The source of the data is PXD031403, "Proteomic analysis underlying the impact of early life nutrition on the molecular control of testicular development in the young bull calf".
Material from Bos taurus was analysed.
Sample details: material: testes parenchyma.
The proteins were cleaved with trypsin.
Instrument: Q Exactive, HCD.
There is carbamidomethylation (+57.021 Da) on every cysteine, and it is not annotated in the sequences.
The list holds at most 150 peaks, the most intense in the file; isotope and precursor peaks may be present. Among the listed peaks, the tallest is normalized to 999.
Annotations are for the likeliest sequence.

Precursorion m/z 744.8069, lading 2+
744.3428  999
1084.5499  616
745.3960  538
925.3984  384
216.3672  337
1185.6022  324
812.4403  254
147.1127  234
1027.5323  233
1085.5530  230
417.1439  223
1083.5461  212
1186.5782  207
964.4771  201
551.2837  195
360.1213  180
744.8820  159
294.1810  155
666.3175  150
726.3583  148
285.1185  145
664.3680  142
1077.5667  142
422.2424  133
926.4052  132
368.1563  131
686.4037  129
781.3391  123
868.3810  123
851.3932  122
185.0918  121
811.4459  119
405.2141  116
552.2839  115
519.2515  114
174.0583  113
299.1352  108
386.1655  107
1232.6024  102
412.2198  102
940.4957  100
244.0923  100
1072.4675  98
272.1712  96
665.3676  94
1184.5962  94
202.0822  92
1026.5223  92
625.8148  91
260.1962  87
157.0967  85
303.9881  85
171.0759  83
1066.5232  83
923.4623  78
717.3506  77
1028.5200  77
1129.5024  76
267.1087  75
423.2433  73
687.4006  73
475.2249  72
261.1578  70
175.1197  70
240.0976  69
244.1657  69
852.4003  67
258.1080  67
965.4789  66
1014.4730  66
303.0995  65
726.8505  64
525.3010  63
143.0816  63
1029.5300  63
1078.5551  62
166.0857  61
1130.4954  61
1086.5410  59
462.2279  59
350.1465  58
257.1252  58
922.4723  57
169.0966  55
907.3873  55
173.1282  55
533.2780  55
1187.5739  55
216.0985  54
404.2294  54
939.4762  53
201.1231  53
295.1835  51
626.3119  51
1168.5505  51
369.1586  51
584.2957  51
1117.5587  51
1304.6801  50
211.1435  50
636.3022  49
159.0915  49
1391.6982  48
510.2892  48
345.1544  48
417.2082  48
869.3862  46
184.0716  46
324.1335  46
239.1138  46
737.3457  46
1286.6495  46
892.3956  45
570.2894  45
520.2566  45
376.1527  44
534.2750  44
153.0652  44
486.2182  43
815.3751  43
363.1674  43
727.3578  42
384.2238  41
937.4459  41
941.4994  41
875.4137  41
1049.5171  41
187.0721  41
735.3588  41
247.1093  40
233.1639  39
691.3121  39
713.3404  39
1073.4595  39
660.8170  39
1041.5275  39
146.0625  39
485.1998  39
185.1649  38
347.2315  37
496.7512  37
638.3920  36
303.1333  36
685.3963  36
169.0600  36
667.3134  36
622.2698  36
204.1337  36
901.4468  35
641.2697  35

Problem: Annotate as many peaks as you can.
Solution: 146.06 a(1); 147.11 y(1); 174.06 b(1); 184.07 GGS-H2O internal; 202.08 GGS internal; 204.13 y(2); 244.09 EGG internal; 261.16 y(3); 303.10 b(2); 360.12 b(3); 405.21 y(5); 417.14 b(4); 462.23 y(6); 519.25 y(7); 520.26 y(7) iso1; 666.32 y(8); 781.34 y(9); 868.38 y(10); 869.39 y(10) iso1; 907.39 y(11)-H2O; 925.40 y(11); 926.41 y(11) iso1; 1072.47 y(12); 1129.50 y(13)

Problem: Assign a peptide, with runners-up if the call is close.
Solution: (ac)-MEGGFGSDFGGSGGGK [confident, 99%]

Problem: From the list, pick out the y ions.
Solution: y1, y2, y3, y5, y6, y7, y8, y9, y10, y11, y12 and y13.